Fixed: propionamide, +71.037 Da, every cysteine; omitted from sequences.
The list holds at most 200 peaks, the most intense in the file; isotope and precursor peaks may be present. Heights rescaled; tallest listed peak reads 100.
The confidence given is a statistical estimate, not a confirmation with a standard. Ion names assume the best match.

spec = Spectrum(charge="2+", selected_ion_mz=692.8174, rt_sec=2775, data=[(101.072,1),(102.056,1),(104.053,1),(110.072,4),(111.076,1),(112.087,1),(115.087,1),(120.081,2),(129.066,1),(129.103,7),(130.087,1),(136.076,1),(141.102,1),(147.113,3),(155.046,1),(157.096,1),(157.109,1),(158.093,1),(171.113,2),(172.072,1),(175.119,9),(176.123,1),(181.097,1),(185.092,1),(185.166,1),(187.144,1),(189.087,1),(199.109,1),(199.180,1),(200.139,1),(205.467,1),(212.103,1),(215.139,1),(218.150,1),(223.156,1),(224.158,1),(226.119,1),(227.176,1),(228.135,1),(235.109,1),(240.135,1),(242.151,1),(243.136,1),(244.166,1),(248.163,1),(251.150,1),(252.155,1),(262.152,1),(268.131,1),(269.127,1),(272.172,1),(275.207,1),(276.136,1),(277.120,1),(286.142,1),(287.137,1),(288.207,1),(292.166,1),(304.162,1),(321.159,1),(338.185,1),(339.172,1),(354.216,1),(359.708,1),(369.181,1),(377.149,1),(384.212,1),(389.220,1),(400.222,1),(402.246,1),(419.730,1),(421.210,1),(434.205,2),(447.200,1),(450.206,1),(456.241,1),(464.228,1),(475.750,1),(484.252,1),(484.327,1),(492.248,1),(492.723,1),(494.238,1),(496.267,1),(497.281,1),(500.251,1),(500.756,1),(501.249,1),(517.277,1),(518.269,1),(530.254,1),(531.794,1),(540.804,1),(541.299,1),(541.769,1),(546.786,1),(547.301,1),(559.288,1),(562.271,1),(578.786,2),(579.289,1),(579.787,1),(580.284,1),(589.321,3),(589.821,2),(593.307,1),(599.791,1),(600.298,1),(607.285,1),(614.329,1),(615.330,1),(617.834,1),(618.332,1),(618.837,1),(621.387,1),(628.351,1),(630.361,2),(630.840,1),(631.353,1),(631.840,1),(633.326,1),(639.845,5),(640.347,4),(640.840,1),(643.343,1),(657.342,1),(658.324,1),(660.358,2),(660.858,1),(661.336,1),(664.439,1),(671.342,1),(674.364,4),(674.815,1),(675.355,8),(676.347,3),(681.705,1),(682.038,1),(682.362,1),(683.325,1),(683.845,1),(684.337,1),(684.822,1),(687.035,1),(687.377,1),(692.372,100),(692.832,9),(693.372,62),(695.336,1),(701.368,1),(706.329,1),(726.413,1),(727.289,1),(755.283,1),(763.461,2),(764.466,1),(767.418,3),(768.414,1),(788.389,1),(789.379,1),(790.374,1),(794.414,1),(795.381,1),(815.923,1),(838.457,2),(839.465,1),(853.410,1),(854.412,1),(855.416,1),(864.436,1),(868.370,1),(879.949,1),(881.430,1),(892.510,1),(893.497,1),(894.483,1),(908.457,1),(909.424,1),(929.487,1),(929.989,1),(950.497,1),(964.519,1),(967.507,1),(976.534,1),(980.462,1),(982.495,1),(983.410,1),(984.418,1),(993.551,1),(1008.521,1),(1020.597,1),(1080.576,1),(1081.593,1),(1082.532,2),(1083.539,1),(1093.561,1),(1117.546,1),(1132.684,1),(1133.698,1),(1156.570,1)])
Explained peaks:
y1 +R 175.119
y3 +QV 402.246
y4 +D 517.277
y5 +I 630.361
y6 +H 767.418
y6^2 384.212
y7 +A 838.457
y7^2 419.730
y8 +E 967.507
y8^2 484.252
y9 +D 1082.532
y9^2 541.769
y10^2 +M 607.285
b2 +GN 172.072
b7 755.283
b8 +I 868.370
y1-H2O 157.109
y1-NH3 158.093
y4-NH3 500.251
b2-NH3 155.046
a7 727.289
internal HIDQ 494.238
imm. Q 101.072
imm. E 102.056
imm. M 104.053
imm. H 110.072
imm. R-NH3 112.087
imm. H iso1 111.076
y1 iso1 176.123
y6 iso1 768.414
y7 iso1 839.465
y9 iso1 1083.539
Leading candidate: GNMDEAHIDQVR, probability 99%
Formula: C55H89N19O21S
Calculated mass: 1383.6201 Da
Cleavages seen: 9 of 11
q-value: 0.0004
Protein's organism: Homo sapiens
Neutral mass: 1383.620 Da
Order not fixed by the main ion series: G1-N2, Q10-V11

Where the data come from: The sample material stems from Homo sapiens. Sample conditions: material: anti-Flag immunoprecipitate from whole-cell lysate; extract: Flag affinity pull-down, SDS-PAGE gel bands. Peptides were produced with trypsin as the protease. Note that the data were acquired on Q Exactive HF with HCD fragmentation.